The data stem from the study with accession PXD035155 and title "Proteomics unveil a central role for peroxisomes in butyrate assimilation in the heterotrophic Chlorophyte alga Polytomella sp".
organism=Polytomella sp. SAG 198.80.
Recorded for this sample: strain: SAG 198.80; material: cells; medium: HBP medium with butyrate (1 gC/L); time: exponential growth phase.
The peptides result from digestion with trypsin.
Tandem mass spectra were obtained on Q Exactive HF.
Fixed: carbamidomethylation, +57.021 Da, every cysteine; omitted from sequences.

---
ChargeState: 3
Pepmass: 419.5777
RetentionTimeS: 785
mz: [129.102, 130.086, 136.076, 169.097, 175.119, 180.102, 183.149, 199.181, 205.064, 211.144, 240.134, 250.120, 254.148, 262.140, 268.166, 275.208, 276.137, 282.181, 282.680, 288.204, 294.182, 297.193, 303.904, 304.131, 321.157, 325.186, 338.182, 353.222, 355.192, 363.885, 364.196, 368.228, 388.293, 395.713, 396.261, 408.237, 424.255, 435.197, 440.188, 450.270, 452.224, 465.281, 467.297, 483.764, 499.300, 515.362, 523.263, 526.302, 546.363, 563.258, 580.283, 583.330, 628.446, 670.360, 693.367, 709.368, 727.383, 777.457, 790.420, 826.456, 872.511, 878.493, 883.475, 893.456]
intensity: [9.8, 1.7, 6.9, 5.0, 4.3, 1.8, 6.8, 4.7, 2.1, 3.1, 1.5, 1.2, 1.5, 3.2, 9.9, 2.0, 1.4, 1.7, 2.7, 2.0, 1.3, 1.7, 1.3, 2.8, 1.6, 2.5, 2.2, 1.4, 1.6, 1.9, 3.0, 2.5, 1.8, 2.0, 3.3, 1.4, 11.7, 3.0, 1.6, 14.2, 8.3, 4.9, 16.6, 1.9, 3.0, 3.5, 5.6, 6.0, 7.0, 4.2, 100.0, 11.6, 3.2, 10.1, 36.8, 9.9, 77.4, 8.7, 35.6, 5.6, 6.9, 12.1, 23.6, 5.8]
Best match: ERVGVEGRLNK
Confidence in the match: 40%
Other candidates: other 60%
Observed mass: 1255.711 Da
Ion assignments: 294.182 is y5 2+ | 408.237 is y7 2+ | 872.511 is y8 | 670.360 is b6 | 727.383 is b7 | 364.196 is b7 2+ | 883.475 is b8 | 129.102 is y1-H2O | 130.086 is y1-NH3 | 709.368 is b7-H2O | 355.192 is b7-H2O 2+